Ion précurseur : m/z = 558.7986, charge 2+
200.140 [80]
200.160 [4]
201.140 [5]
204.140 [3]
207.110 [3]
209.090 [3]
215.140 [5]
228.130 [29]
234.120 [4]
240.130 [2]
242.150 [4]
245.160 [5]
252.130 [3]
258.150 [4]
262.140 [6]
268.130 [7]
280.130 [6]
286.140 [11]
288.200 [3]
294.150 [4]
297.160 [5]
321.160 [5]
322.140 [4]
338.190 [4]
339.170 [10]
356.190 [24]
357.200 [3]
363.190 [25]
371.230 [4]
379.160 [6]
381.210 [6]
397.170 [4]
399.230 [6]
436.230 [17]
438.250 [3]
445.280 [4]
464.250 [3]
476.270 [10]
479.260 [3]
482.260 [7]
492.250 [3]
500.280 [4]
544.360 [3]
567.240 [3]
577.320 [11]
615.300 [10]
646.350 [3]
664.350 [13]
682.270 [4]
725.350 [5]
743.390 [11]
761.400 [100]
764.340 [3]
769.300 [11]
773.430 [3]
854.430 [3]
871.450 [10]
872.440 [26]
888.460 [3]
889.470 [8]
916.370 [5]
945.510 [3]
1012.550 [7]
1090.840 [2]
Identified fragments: 200.140 -> a2, 215.140 -> int(TL), 228.130 -> b2, 242.150 -> int(LQ), 262.140 -> y2, 268.130 -> int(PST-18), 286.140 -> int(PST), 339.170 -> b3-17, 356.190 -> b3, 363.190 -> y3, 381.210 -> y7^2+, 436.230 -> y8-18^2+, 476.270 -> y4, 577.320 -> y5, 615.300 -> int(PSTLTD), 646.350 -> y6-18, 664.350 -> y6, 743.390 -> y7-18, 761.400 -> y7, 871.450 -> y8-18, 872.440 -> y8-17, 889.470 -> y8
Candidates:
1. NLQPSTLTDK (0.99)
PTMs: none
Theoretical neutral mass: 1115.5823 Da
Error: +0.4 ppm
Bonds covered: 7 of 9
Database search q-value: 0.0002
Source protein: Outer mitochondrial transmembrane helix translocase (Atad1, Q505J9)
Residues: 156-165
Organism: Rattus norvegicus
Observed mass: 1115.583 Da
Peptide ends: one end was not made by the enzyme

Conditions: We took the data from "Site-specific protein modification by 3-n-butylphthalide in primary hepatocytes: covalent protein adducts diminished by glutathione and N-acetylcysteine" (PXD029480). The sample analysed here came from Rattus norvegicus. Digestion enzyme: trypsin. Instrument | Q Exactive HF-X.